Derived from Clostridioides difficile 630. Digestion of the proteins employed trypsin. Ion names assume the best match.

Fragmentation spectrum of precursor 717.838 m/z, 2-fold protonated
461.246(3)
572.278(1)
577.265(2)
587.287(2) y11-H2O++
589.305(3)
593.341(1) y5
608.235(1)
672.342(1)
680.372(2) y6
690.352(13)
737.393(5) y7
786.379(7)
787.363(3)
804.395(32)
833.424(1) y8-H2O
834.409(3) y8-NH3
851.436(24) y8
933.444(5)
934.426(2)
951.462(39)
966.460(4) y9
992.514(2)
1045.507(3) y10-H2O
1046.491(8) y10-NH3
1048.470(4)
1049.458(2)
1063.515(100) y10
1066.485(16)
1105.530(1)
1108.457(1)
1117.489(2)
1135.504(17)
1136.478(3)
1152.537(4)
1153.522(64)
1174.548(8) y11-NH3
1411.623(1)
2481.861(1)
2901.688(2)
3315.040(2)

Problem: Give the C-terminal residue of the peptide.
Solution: Arginine, R.

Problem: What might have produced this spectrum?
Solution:
* NEQPDNGSTGFLR, 99%

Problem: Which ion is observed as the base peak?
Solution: m/z 1063.515 is labelled y10, which refers to the last 10 residues (PDNGSTGFLR), charge 1+.

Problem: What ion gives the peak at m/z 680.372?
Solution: At m/z 680.372 the ion is y6, which denotes the last 6 residues (STGFLR), charge 1+.

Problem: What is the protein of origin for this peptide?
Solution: Transmembrane protein (CD630_35220, Q181C2), residues 384 to 396.